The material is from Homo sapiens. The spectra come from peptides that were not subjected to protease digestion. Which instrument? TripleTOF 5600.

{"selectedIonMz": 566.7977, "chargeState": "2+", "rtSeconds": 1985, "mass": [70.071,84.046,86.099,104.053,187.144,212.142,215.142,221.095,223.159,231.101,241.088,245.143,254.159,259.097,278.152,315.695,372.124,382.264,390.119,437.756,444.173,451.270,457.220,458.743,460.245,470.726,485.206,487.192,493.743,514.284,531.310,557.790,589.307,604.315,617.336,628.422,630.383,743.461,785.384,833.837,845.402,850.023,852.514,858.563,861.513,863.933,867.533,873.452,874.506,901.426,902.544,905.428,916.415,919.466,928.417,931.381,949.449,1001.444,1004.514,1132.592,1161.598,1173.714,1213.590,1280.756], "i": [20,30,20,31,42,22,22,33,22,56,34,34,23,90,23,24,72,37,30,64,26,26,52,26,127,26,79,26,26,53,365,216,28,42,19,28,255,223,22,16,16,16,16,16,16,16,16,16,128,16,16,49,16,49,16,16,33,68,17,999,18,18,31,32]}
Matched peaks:
278.152: y2 +KM
531.310: y4 +PR
630.383: y5 +V
315.695: y5++
743.461: y6 +L
874.506: y7 +M
437.756: y7++
259.097: b2 +EE
514.284: y4-NH3
241.088: b2-H2O
372.124: b3-H2O
485.206: b4-H2O
231.101: a2
557.790: precursor-H2O++
1132.592: precursor
84.046: immonium E-H2O
86.099: immonium L/I
104.053: immonium M
Match: EEMLVPRKM
Probability correct: 0.99
Other candidates: none
Elemental formula: C48H85N13O14S2
Theoretical neutral mass: 1131.5780 Da
Precursor error: +2.5 ppm
Cleavages seen: 5 of 8
Source protein: Small ribosomal subunit protein mS38 (AURKAIP1, Q9NWT8)
Residues: 61-69
Taxon: Homo sapiens